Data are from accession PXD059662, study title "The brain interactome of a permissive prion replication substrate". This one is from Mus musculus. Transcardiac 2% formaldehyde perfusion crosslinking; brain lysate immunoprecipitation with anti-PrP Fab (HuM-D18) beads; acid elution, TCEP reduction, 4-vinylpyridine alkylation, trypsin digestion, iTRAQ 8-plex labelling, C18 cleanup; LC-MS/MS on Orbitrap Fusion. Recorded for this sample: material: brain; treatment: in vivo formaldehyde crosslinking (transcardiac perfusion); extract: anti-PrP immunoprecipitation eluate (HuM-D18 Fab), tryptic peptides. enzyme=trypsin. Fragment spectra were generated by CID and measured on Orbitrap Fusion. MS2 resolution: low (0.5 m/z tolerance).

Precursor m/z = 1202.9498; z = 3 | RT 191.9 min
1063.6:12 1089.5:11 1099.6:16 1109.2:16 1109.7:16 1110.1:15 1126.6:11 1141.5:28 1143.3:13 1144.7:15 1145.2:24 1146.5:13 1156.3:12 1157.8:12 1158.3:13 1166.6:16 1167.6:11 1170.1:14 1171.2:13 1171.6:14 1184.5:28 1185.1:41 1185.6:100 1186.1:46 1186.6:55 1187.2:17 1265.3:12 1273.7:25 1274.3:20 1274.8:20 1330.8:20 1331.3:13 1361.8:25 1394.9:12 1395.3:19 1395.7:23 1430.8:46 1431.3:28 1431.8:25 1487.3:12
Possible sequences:
1. TAFDEAIAELDTLSEESYK(itraq8)DSTLIMQLLR [low, 60%]
2. another sequence or form [low, 40%]
Precursor neutral mass: 3605.828 Da
Fragment ions:
1063.6 12 unknown
1089.5 11 unknown
1099.6 16 unknown
1109.2 16 y16²⁺
1109.7 16 unknown
1110.1 15 unknown
1126.6 11 unknown
1141.5 28 unknown
1143.3 13 unknown
1144.7 15 unknown
1145.2 24 unknown
1146.5 13 unknown
1156.3 12 unknown
1157.8 12 unknown
1158.3 13 unknown
1166.6 16 unknown
1167.6 11 unknown
1170.1 14 unknown
1171.2 13 unknown
1171.6 14 unknown
1184.5 28 unknown
1185.1 41 unknown
1185.6 100 unknown
1186.1 46 unknown
1186.6 55 unknown
1187.2 17 unknown
1265.3 12 unknown
1273.7 25 y19²⁺
1274.3 20 unknown
1274.8 20 unknown
1330.8 20 unknown
1331.3 13 unknown
1361.8 25 unknown
1394.9 12 y21²⁺
1395.3 19 unknown
1395.7 23 unknown
1430.8 46 unknown
1431.3 28 unknown
1431.8 25 unknown
1487.3 12 unknown